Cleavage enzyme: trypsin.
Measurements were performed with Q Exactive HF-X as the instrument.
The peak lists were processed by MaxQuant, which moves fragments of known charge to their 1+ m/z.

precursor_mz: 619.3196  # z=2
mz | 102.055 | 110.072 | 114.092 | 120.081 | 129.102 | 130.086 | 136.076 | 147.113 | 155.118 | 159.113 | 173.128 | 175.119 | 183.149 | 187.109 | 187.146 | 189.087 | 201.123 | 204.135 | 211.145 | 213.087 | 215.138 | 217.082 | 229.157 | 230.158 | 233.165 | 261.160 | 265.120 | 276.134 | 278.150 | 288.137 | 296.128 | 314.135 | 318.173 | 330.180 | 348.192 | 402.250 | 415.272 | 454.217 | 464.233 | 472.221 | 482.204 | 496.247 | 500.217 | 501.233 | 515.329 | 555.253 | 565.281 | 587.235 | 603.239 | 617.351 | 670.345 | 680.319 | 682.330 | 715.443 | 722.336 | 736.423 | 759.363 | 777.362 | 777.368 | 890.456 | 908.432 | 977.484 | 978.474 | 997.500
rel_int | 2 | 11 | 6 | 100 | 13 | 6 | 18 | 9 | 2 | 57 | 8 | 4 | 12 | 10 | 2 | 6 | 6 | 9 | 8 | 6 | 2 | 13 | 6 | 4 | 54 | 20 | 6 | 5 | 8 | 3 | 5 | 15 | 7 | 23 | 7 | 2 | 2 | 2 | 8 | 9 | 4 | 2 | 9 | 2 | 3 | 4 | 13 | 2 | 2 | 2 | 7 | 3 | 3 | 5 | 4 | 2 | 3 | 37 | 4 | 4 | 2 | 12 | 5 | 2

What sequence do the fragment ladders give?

Precursor neutral mass is 1236.625 Da (m/z 619.3196, charge state 2+).

y series | from C-terminus | start H2O + H+ (19.018):
y1 147.113: +128.095 = K
y2 278.150: +131.037 = M
y3 464.233: +186.083 = W
y4 565.281: +101.048 = T
y6 777.362: +212.081 = maybe D + P; order not shown
y7 890.456: +113.094 = L/I
y8 977.484: +87.028 = S
Whole peptide (MH+) minus the last y ion: 260.15 = maybe F + L/I; order not shown

Here is the b series, read from the N-terminus and starting from a proton (1.007):
b2 261.160: +260.153 = maybe F + L/I; order not shown
b3 348.192: +87.032 = S

Putting the steps together: <260.153>SL<212.081>TWMK. This is not a full sequence. L is written for L/I.

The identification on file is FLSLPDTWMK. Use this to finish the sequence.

FL weighs 260.152, for the gap of 260.153.
PD weighs 212.080, for the gap of 212.081.
Total: 1236.621 Da calculated, 1236.625 Da from the precursor.

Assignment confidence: confident
Peaks accounted for: Imm-F (120.081), a(2) (233.165), y(6) (777.362), b(3)-H2O (330.180), b(2) (261.160), internal-PDT (314.135), internal-DT (217.082), y(1)-H2O (129.102), y(4) (565.281), y(8) (977.484), internal-LP-CO (183.149), y(1) (147.113), internal-PDTW (500.217), internal-LP (211.145), y(3) (464.233), internal-LS-CO (173.128), y(2) (278.150), b(3) (348.192), internal-LS (201.123), internal-PD (213.087), internal-DT-CO (189.087), y(1)-NH3 (130.086), y(7) (890.456), internal-TW (288.137)